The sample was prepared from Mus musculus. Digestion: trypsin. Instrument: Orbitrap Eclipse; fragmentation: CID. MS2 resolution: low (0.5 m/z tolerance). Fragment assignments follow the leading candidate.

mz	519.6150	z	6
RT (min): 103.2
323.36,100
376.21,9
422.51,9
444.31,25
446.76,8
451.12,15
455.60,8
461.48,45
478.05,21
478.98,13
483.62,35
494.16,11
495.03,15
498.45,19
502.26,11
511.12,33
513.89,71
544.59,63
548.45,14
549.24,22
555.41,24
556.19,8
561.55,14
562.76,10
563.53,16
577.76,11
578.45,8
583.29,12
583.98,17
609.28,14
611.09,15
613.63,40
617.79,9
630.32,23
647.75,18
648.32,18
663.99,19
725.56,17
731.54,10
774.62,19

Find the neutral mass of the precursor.
Computed: 3111.646 Da. Method: (m/z − 1.00728) × 6.

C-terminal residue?
Residue: lysine (K).

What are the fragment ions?
376.21  y1 +K(+229.16)
323.36  y3++ +LR
774.62  y4 +E
461.48  y5++ +F
613.63  b8++

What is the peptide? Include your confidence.
(+229.16)-FLRDLIHTGVANDHEEDFELRK(+229.16) (0.98)

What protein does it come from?
Transportin-3 (Tnpo3, Q6P2B1), residues 798 to 819.